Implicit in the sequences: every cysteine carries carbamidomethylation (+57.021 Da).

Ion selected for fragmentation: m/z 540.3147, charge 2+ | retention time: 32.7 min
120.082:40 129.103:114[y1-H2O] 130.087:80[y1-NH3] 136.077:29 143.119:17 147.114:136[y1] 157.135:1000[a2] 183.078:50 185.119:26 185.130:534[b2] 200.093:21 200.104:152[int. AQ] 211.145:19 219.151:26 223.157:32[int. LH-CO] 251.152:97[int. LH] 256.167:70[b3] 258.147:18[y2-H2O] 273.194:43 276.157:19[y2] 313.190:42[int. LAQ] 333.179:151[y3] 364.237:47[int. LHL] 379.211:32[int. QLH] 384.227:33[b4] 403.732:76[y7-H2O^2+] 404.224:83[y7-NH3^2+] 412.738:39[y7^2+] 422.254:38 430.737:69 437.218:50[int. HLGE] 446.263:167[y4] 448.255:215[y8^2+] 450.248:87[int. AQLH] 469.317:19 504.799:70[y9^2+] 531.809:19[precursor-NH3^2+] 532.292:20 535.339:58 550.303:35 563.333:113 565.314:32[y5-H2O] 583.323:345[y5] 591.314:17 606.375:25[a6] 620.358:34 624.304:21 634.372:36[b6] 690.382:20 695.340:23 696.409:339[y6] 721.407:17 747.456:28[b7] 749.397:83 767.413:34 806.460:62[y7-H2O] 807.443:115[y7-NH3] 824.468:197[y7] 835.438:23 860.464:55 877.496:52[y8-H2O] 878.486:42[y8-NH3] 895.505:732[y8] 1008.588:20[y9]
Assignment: ALAQLHLGEK
Confidence: almost certain
Next best: none found
Modified residues: none
Elemental formula: C48H82N14O14
Monoisotopic mass: 1078.6135 Da
Precursor mass error: +1.3 ppm
Explained intensity: 85%
Bond coverage: 9 of 9
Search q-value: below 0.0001
Protein match: Protein purity of essence (LOC113494523, A0A7E5VK81)
Protein positions: 1906-1915
Organism: Trichoplusia ni
Precursor neutral mass: 1078.615 Da
Residues the ladder does not order: none

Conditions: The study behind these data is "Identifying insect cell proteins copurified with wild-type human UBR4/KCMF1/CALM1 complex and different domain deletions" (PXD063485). The origin of the sample is Trichoplusia ni. Recorded for this sample: strain: High Five cells; material: purified recombinant human UBR4/KCMF1/CALM1 complex with copurified insect proteins; extract: HisTrap affinity and size-exclusion purification. Protease for the digest: trypsin. Spectra from Orbitrap Exploris 480, fragmentation method HCD.